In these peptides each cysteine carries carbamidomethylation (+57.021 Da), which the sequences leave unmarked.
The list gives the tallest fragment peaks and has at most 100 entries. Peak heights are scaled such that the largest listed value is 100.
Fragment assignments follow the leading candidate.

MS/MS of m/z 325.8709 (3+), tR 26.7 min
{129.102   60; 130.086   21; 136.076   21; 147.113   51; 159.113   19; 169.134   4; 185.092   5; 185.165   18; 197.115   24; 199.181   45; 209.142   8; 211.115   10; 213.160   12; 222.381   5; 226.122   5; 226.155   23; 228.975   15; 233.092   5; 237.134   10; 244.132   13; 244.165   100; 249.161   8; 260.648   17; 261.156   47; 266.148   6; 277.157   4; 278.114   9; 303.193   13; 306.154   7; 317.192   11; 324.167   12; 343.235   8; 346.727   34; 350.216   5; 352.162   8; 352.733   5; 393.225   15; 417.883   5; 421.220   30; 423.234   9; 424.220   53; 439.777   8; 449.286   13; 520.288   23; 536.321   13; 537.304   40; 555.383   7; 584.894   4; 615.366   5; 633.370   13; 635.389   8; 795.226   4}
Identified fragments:
- y(1), 147.113
- y(2), 244.165
- y(3), 343.235
- y(5), 555.383
- y(6)(2+), 346.727
- y(8)(2+), 439.777
- b(2), 185.092
- b(4), 421.220
- b(4)(2+), 211.115
- b(5), 520.288
- b(5)(2+), 260.648
- b(6), 633.370
- b(6)(2+), 317.192
- y(1)-18, 129.102
- y(1)-17, 130.086
- y(2)-18, 226.155
- b(3)-18, 266.148
- b(6)-18, 615.366
- a(4), 393.225
- SVH-18 internal, 306.154
- SVH internal, 324.167
- HVL internal, 350.216
- SVHV internal, 423.234
- VHVL internal, 449.286
Matches:
1. PSVHVLVPK [secure, 99%]
Chemical formula: C46H78N12O11; Calculated monoisotopic mass: 974.5913 Da; Explained intensity: 54%; Backbone bonds with an ion: 8 of 8

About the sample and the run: The sample: organism: Metallosphaera javensis; material: whole cells; treatment: none (host monoculture). Protein digestion was performed with trypsin. For these measurements the instrument was Orbitrap Exploris 480 and fragmentation was done by HCD.